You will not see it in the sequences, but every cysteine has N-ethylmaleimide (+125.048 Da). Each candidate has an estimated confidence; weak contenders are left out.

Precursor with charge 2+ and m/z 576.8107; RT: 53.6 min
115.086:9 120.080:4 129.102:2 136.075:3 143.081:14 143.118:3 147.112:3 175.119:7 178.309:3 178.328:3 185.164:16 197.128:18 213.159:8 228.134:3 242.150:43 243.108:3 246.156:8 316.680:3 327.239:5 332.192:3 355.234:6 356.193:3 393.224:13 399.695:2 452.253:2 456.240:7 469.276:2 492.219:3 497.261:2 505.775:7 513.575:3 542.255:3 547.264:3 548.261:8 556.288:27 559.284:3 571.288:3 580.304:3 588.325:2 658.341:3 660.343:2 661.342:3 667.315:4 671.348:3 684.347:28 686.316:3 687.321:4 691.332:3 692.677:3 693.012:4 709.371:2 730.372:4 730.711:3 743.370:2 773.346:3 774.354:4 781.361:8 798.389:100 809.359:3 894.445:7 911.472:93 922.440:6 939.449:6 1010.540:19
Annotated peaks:
- 175.119: y1
- 246.156: y2
- 393.224: y3
- 556.288: y4
- 684.347: y5
- 798.389: y6
- 399.695: y6^2+
- 911.472: y7
- 456.240: y7^2+
- 1010.540: y8
- 505.775: y8^2+
- 143.081: b2
- 242.150: b3
- 355.234: b4
- 469.276: b5
- 667.315: y5-NH3
- 781.361: y6-NH3
- 894.445: y7-NH3
- 497.261: y8-NH3^2+
- 452.253: b5-NH3
- 580.304: b6-NH3
- 743.370: b7-NH3
- 115.086: a2
- 327.239: a4
- 185.164: VL-CO internal
- 213.159: VL internal
- 228.134: LN internal
- 243.108: NQ internal
- 356.193: LNQ internal
- 120.080: imm. F
- 136.075: imm. Y
Call: AAVLNQYFAR
Reliability: firm
Other possibilities: none
PTMs: none
Calculated mass: 1151.6087 Da
Error: -1.6 ppm
Backbone bonds with an ion: 8 of 9

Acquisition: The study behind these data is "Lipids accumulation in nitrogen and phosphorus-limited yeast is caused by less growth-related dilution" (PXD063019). Organisms in this study: Yarrowia lipolytica and Rhodotorula toruloides. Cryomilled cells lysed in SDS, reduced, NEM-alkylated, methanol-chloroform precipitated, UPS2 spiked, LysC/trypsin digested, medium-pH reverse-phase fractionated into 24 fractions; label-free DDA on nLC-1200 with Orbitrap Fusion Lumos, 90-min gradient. Conditions of this sample: strain: IFO0880; material: cells; method: label-free data-dependent acquisition, Orbitrap Fusion Lumos. Digestion was done with trypsin. Fragmentation = HCD.